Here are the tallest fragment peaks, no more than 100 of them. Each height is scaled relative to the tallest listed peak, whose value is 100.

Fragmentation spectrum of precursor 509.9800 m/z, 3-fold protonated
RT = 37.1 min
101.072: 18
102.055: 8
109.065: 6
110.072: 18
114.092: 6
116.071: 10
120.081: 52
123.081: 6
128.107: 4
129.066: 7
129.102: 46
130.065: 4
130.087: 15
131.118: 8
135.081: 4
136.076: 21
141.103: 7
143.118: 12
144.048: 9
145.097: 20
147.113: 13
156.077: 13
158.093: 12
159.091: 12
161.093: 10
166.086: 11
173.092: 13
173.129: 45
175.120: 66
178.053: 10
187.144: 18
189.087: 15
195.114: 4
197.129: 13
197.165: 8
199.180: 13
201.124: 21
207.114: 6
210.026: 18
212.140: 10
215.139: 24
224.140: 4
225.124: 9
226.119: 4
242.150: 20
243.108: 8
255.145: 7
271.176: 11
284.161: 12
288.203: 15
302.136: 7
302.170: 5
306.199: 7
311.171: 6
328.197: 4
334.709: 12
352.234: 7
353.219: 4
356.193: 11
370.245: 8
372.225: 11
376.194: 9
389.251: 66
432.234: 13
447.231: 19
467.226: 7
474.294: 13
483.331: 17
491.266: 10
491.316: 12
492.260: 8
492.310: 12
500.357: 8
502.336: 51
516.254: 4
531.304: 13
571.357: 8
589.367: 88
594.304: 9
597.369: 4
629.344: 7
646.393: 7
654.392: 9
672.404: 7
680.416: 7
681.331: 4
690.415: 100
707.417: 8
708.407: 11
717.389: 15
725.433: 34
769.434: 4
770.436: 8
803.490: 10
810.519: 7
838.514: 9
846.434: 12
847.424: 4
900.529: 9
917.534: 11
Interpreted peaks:
175.120  y1
288.203  y2
389.251  y3
502.336  y4
589.367  y5
690.415  y6
917.534  y9
370.245  b3
483.331  b4
306.199  b5(2+)
334.709  b6(2+)
725.433  b7
838.514  b8
158.093  y1-NH3
271.176  y2-NH3
372.225  y3-NH3
571.357  y5-H2O
672.404  y6-H2O
352.234  b3-H2O
353.219  b3-NH3
707.417  b7-H2O
708.407  b7-NH3
810.519  a8
243.108  int(QGG)
284.161  int(ITS-H2O)
302.170  int(ITS)
356.193  int(LQGG)
101.072  imm(Q)
Candidate: KIQLQGGITSITLR - confident, 99%
Calculated monoisotopic mass: 1526.9144 Da; Protein match: Cilia- and flagella-associated protein 52 (CFAP52, Q8N1V2); Organism: Homo sapiens

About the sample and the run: This one is from Homo sapiens. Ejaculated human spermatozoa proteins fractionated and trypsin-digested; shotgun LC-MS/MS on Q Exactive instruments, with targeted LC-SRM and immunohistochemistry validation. The sample: material: ejaculated spermatozoa. Enzyme used for proteolysis: trypsin. Fragmentation type: HCD.